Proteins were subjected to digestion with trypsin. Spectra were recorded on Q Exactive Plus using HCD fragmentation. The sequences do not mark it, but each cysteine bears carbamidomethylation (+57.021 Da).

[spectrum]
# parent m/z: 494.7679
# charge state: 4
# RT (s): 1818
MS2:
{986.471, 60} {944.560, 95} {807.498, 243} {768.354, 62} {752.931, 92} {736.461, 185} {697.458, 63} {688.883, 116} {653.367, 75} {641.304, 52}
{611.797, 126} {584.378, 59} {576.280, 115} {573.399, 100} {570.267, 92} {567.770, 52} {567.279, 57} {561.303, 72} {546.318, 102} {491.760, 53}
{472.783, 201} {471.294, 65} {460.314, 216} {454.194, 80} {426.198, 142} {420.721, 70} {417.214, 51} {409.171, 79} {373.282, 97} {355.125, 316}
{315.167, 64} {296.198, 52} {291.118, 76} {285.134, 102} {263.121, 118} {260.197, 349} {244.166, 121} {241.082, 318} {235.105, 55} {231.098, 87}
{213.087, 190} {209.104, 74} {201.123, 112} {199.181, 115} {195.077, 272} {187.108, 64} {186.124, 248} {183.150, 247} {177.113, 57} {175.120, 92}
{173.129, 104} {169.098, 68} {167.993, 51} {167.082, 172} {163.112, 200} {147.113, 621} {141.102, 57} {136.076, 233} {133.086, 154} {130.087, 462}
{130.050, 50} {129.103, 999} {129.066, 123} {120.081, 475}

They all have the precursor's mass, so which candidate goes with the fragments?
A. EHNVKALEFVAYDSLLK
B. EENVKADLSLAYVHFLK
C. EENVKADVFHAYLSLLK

Option: C; peptide: EENVKADVFHAYLSLLK. b and y ions matched: 4 for A, 6 for B and 13 for C.

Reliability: 0.99
Assigned peaks: 120.081 [immonium F] | 129.103 [y1-H2O] | 130.087 [y1-NH3] | 136.076 [immonium Y] | 147.113 [y1] | 173.129 [internal LS-CO] | 201.123 [internal LS] | 209.104 [internal HA] | 231.098 [a2] | 241.082 [b2-H2O] | 260.197 [y2] | 285.134 [internal FH] | 315.167 [internal KAD] | 355.125 [b3-H2O] | 373.282 [y3] | 454.194 [b4-H2O] | 460.314 [y4] | 472.783 [y8++] | 546.318 [y9++] | 573.399 [y5] | 576.280 [b10-H2O++] | 611.797 [b11-H2O++] | 653.367 [y11++] | 688.883 [y12++] | 736.461 [y6] | 752.931 [y13++] | 768.354 [b7-H2O] | 807.498 [y7] | 944.560 [y8]